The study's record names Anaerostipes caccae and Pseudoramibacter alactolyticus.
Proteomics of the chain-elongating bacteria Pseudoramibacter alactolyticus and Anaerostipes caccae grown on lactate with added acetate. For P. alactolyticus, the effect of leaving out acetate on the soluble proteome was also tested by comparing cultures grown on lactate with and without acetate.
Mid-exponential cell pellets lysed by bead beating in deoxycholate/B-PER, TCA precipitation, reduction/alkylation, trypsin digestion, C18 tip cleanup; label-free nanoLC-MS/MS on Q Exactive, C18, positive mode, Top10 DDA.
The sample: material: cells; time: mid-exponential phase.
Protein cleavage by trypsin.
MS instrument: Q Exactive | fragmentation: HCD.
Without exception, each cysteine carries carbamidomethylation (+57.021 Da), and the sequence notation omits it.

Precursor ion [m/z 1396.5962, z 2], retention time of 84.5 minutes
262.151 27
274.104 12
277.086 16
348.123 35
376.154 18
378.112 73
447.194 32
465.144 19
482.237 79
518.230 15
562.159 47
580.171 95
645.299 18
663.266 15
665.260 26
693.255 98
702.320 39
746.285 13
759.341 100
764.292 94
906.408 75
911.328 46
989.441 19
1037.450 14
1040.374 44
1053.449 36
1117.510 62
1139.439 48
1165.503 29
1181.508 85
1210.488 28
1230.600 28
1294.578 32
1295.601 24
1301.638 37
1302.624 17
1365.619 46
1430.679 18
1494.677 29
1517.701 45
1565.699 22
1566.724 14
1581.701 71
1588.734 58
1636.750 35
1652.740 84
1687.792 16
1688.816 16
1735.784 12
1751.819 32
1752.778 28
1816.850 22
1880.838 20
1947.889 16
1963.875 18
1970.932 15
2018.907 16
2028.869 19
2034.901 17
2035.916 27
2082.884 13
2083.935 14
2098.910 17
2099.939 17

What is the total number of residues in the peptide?
It contains 25 residues.

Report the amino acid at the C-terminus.
It is arginine (R).

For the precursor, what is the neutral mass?
2791.178 Da. Working: subtract the proton mass 1.00728 from the m/z, then multiply by 2.

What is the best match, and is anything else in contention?
CYASDIAMEVASEAIQM[Oxidation]FGGYGYSR, very likely

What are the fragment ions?
262.151,y2
274.104,internal ASD
482.237,y4
645.299,y5
702.320,y6
759.341,y7
906.408,y8
989.441,y9-CH4SO
1053.449,y9
1117.510,y10-CH4SO
1181.508,y10
1294.578,y11
1365.619,y12
1430.679,y13-CH4SO
1494.677,y13
1517.701,y14-CH4SO
1581.701,y14
1588.734,y15-CH4SO
1652.740,y15
1751.819,y16
1816.850,y17-CH4SO
1880.838,y17
1947.889,y18-CH4SO